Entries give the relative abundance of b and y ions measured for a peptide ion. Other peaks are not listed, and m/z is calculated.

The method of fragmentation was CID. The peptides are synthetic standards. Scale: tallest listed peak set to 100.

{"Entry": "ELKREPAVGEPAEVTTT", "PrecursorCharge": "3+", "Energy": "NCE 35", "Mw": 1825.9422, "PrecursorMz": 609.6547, "peakList": [[186.118, 0.17, "b3 2+"], [221.113, 7.18, "y2"], [322.161, 5.84, "y3"], [371.229, 0.07, "b3"], [377.216, 0.32, "b6 2+"], [412.735, 0.36, "b7 2+"], [421.229, 2.69, "y4"], [462.269, 1.54, "b8 2+"], [490.780, 1.20, "b9 2+"], [527.330, 2.78, "b4"], [550.272, 5.18, "y5"], [555.301, 11.24, "b10 2+"], [639.346, 2.37, "b12 2+"], [656.373, 0.47, "b5"], [703.867, 23.47, "b13 2+"], [718.362, 2.12, "y7"], [728.868, 0.31, "y14 2+"], [753.402, 72.56, "b14 2+"], [753.425, 72.56, "b6"], [792.915, 0.17, "y15 2+"], [803.925, 100.00, "b15 2+"], [824.462, 0.66, "b7"], [854.449, 67.48, "b16 2+"], [904.426, 0.37, "y9"], [923.531, 0.05, "b8"], [980.552, 0.08, "b9"], [1003.494, 0.78, "y10"], [1109.595, 0.12, "b10"]]}

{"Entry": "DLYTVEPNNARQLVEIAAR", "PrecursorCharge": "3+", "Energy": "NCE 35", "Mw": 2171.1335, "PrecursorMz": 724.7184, "peakList": [[229.118, 3.12, "b2"], [246.156, 0.81, "y2"], [280.164, 0.04, "y5 2+"], [317.193, 0.89, "y3"], [329.698, 0.25, "y6 2+"], [386.240, 0.39, "y7 2+"], [392.182, 6.66, "b3"], [430.277, 3.38, "y4"], [450.269, 0.35, "y8 2+"], [493.229, 9.67, "b4"], [528.320, 2.64, "y9 2+"], [559.320, 6.63, "y5"], [563.838, 0.71, "y10 2+"], [592.298, 7.53, "b5"], [620.860, 1.47, "y11 2+"], [637.312, 1.43, "b11 2+"], [658.388, 7.31, "y6"], [677.881, 1.69, "y12 2+"], [701.341, 3.08, "b12 2+"], [726.408, 3.02, "y13 2+"], [757.884, 7.28, "b13 2+"], [771.472, 1.92, "y7"], [790.929, 79.79, "y14 2+"], [807.418, 7.78, "b14 2+"], [818.393, 1.48, "b7"], [840.463, 36.35, "y15 2+"], [871.939, 2.12, "b15 2+"], [890.987, 100.00, "y16 2+"], [899.531, 3.05, "y8"], [928.481, 2.35, "b16 2+"], [932.436, 0.64, "b8"], [964.000, 17.36, "b17 2+"], [972.518, 59.28, "y17 2+"], [1029.061, 0.40, "y18 2+"], [1046.479, 0.49, "b9"], [1055.632, 0.11, "y9"], [1117.516, 0.42, "b10"], [1126.669, 0.14, "y10"], [1240.712, 0.05, "y11"], [1273.617, 0.24, "b11"], [1354.755, 0.03, "y12"], [1401.676, 0.03, "b12"], [1451.808, 0.02, "y13"], [1514.760, 0.02, "b13"], [1613.828, 0.04, "b14"], [1679.919, 0.01, "y15"], [1780.966, 0.01, "y16"]]}

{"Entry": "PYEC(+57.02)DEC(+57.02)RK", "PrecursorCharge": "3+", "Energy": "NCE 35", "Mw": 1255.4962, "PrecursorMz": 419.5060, "peakList": [[147.113, 2.72, "y1"], [152.111, 0.43, "y2 2+"], [232.126, 5.33, "y3 2+"], [261.123, 4.72, "b2"], [296.647, 14.17, "y4 2+"], [303.214, 3.38, "y2"], [354.161, 3.77, "y5 2+"], [390.166, 6.74, "b3"], [434.176, 11.01, "y6 2+"], [463.245, 8.11, "y3"], [498.697, 47.44, "y7 2+"], [550.197, 3.88, "b4"], [555.703, 10.50, "b8 2+"], [580.229, 100.00, "y8 2+"], [592.287, 3.38, "y4"], [665.224, 12.08, "b5"], [707.314, 1.30, "y5"], [794.266, 0.87, "b6"], [867.345, 1.07, "y6"], [954.297, 0.14, "b7"], [996.387, 0.04, "y7"]]}

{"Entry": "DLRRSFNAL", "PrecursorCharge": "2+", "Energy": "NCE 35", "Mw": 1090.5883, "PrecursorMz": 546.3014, "peakList": [[203.139, 0.51, "y2"], [229.118, 0.15, "b2"], [271.164, 0.27, "b4 2+"], [314.680, 0.45, "b5 2+"], [317.182, 0.15, "y3"], [354.195, 0.03, "y6 2+"], [385.219, 0.65, "b3"], [388.214, 1.20, "b6 2+"], [432.246, 9.92, "y7 2+"], [445.236, 1.91, "b7 2+"], [480.754, 4.11, "b8 2+"], [488.788, 100.00, "y8 2+"], [541.320, 0.18, "b4"], [551.282, 0.04, "y5"], [628.353, 0.11, "b5"], [707.383, 1.34, "y6"], [775.421, 0.20, "b6"], [960.501, 0.08, "b8"]]}

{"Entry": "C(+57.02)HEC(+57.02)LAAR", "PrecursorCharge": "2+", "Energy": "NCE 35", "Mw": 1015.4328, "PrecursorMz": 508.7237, "peakList": [[175.119, 15.84, "y1"], [246.156, 7.88, "y2"], [294.089, 0.36, "b4 2+"], [298.097, 52.49, "b2"], [317.193, 13.35, "y3"], [360.179, 2.07, "y6 2+"], [427.139, 21.31, "b3"], [428.708, 33.15, "y7 2+"], [430.277, 17.74, "y4"], [587.170, 5.44, "b4"], [590.308, 37.06, "y5"], [700.254, 7.84, "b5"], [719.350, 100.00, "y6"], [771.291, 6.68, "b6"], [842.328, 24.84, "b7"], [856.409, 1.35, "y7"]]}

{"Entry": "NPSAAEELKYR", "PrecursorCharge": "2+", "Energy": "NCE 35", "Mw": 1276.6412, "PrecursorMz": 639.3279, "peakList": [[212.103, 12.26, "b2"], [299.135, 3.60, "b3"], [338.182, 31.84, "y2"], [370.172, 6.98, "b4"], [419.227, 2.97, "y6 2+"], [441.209, 8.20, "b5"], [454.745, 6.76, "y7 2+"], [466.277, 25.39, "y3"], [490.264, 10.15, "y8 2+"], [533.780, 100.00, "y9 2+"], [570.252, 11.05, "b6"], [579.361, 27.39, "y4"], [582.306, 97.95, "y10 2+"], [699.294, 11.96, "b7"], [708.404, 25.20, "y5"], [812.378, 18.08, "b8"], [837.446, 45.09, "y6"], [908.484, 85.55, "y7"], [940.473, 20.01, "b9"], [979.521, 58.89, "y8"], [1066.553, 26.54, "y9"], [1103.537, 11.00, "b10"], [1163.605, 1.37, "y10"]]}

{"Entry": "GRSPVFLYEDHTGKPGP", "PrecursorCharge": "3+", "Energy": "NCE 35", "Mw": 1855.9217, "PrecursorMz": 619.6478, "peakList": [[173.092, 0.99, "y2"], [214.130, 6.37, "b2"], [249.145, 5.41, "b5 2+"], [270.145, 59.24, "y3"], [301.162, 4.57, "b3"], [347.188, 31.78, "y7 2+"], [379.221, 11.80, "b7 2+"], [398.215, 21.06, "b4"], [398.240, 21.06, "y4"], [404.701, 13.28, "y8 2+"], [455.261, 45.10, "y5"], [460.753, 15.96, "b8 2+"], [469.222, 16.60, "y9 2+"], [497.283, 38.45, "b5"], [525.274, 7.63, "b9 2+"], [550.754, 16.96, "y10 2+"], [556.309, 100.00, "y6"], [607.296, 36.48, "y11 2+"], [644.352, 37.57, "b6"], [651.317, 44.01, "b11 2+"], [680.830, 21.03, "y12 2+"], [693.368, 40.48, "y7"], [701.841, 60.89, "b12 2+"], [730.352, 23.60, "b13 2+"], [730.364, 23.60, "y13 2+"], [757.436, 49.86, "b7"], [794.399, 80.81, "b14 2+"], [808.395, 30.90, "y8"], [822.407, 51.40, "y15 2+"], [842.926, 69.57, "b15 2+"], [871.436, 58.44, "b16 2+"], [900.457, 3.27, "y16 2+"], [920.499, 22.78, "b8"], [937.437, 27.49, "y9"], [1049.542, 14.13, "b9"], [1100.501, 7.43, "y10"], [1164.568, 36.48, "b10"], [1301.627, 1.60, "b11"], [1459.696, 1.10, "b13"], [1459.722, 1.10, "y13"]]}

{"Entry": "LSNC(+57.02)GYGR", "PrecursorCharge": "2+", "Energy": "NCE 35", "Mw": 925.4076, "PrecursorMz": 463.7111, "peakList": [[175.119, 5.65, "y1"], [201.123, 21.08, "b2"], [232.140, 19.41, "y2"], [306.632, 5.61, "y5 2+"], [315.166, 4.34, "b3"], [363.653, 61.77, "y6 2+"], [395.204, 13.54, "y3"], [407.169, 44.26, "y7 2+"], [452.225, 69.34, "y4"], [475.197, 7.65, "b4"], [532.218, 4.53, "b5"], [612.256, 61.33, "y5"], [695.282, 4.36, "b6"], [726.299, 100.00, "y6"], [752.303, 1.36, "b7"], [813.331, 44.14, "y7"]]}

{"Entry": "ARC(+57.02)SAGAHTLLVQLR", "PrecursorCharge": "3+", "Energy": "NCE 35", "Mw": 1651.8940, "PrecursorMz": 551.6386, "peakList": [[175.119, 6.32, "y1"], [194.592, 0.83, "b3 2+"], [208.634, 0.29, "y3 2+"], [228.146, 3.49, "b2"], [238.108, 1.31, "b4 2+"], [258.169, 3.30, "y4 2+"], [273.626, 1.73, "b5 2+"], [288.203, 8.07, "y2"], [302.137, 0.90, "b6 2+"], [337.656, 3.96, "b7 2+"], [371.253, 5.46, "y6 2+"], [388.176, 8.45, "b3"], [406.185, 66.60, "b8 2+"], [416.262, 25.00, "y3"], [421.777, 3.75, "y7 2+"], [456.709, 83.94, "b9 2+"], [475.208, 7.95, "b4"], [490.306, 37.13, "y8 2+"], [513.251, 60.06, "b10 2+"], [515.330, 82.13, "y4"], [554.335, 0.68, "y10 2+"], [569.793, 52.98, "b11 2+"], [603.267, 10.78, "b6"], [619.327, 20.92, "b12 2+"], [628.414, 100.00, "y5"], [633.370, 5.18, "y12 2+"], [674.304, 78.66, "b7"], [683.356, 22.77, "b13 2+"], [713.385, 25.73, "y13 2+"], [739.898, 5.18, "b14 2+"], [741.498, 80.91, "y6"], [791.436, 2.18, "y14 2+"], [811.363, 9.57, "b8"], [842.546, 75.34, "y7"], [912.410, 1.46, "b9"], [979.605, 1.93, "y8"], [1025.495, 0.34, "b10"], [1050.642, 0.38, "y9"], [1107.663, 0.51, "y10"], [1138.579, 0.39, "b11"], [1237.647, 0.34, "b12"]]}